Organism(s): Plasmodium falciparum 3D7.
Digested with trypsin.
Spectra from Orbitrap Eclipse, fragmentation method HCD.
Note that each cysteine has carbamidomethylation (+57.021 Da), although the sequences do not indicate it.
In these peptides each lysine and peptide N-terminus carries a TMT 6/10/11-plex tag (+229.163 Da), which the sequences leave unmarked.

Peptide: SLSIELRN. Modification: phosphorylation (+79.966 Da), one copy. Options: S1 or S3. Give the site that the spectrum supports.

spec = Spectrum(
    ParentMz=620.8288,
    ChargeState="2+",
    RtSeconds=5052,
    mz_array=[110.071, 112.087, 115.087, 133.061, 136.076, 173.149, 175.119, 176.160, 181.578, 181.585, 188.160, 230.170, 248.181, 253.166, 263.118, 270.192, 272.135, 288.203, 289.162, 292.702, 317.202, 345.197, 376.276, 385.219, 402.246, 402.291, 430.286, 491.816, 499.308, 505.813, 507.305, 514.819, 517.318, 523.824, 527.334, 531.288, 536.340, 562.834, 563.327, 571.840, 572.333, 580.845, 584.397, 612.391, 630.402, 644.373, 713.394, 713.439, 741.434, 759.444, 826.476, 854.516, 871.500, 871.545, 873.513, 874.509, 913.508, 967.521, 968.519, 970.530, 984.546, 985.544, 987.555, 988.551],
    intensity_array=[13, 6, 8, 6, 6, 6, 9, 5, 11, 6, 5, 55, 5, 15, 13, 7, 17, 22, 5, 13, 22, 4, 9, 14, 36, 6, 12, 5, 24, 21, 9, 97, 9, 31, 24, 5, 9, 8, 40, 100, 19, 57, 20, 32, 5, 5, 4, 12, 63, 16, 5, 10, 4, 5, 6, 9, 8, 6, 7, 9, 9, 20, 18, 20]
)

The ions b1 at 317.202 and b2 at 430.286 fit S3 and not S1. S3 carries the modification: SLS(ph)IELRN.

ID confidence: 0.99
Peak identities:
y1 133.061
y2 289.162
y3 402.246
y4 531.288
y5 644.373
b1 317.202
b2 430.286
y2-NH3 272.135
y3-NH3 385.219
y6-H3PO4 713.394
y7-H3PO4 826.476
b3-H3PO4 499.308
b4-H3PO4 612.391
b5-H3PO4 741.434
b6-H3PO4 854.516
b7-H3PO4²⁺ 505.813
a2 402.291
parent-H3PO4²⁺ 571.840
imm(R-NH3) 112.087
tag ion 230.170